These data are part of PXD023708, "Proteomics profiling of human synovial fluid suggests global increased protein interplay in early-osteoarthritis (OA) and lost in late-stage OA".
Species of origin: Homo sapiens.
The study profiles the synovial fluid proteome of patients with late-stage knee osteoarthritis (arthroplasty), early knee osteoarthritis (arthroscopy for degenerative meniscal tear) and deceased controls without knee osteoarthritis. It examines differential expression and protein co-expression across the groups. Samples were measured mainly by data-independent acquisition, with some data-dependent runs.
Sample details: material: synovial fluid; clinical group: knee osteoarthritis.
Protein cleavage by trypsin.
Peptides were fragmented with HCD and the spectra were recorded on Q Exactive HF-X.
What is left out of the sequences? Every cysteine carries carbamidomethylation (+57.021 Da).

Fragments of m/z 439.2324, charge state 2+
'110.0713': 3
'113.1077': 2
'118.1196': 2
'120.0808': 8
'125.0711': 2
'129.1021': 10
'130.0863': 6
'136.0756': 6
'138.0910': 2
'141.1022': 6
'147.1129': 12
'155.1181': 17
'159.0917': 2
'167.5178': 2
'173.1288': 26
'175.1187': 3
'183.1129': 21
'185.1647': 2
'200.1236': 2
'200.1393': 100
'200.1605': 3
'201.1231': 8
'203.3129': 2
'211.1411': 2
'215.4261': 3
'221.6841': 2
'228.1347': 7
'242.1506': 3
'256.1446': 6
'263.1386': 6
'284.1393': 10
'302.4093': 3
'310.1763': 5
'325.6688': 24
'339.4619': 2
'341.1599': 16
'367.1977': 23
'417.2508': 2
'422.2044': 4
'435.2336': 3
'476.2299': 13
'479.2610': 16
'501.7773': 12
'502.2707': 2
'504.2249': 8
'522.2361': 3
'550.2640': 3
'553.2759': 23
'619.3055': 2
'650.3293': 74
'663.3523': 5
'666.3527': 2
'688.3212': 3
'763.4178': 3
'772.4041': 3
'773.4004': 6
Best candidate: NLPWGYK [0.99]
PTMs: none
Molecular formula: C43H60N10O10
Calculated mass: 876.4494 Da
Mass error: +1.0 ppm
Share of listed intensity explained: 61%
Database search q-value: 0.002
Protein's organism: Homo sapiens
Neutral mass: 876.450 Da
Order not fixed by the main ion series: none
Marked peaks:
| m/z | ion |
|---|---|
| 129.1021 | y1-H2O |
| 130.0863 | y1-NH3 |
| 136.0756 | imm Y |
| 147.1129 | y1 |
| 159.0917 | imm W |
| 200.1393 | a2 |
| 228.1347 | b2 |
| 256.1446 | int. PW-CO |
| 284.1393 | int. PW |
| 310.1763 | y2 |
| 325.6688 | y5++ |
| 341.1599 | int. PWG |
| 367.1977 | y3 |
| 504.2249 | int. PWGY |
| 553.2759 | y4 |
| 650.3293 | y5 |
| 763.4178 | y6 |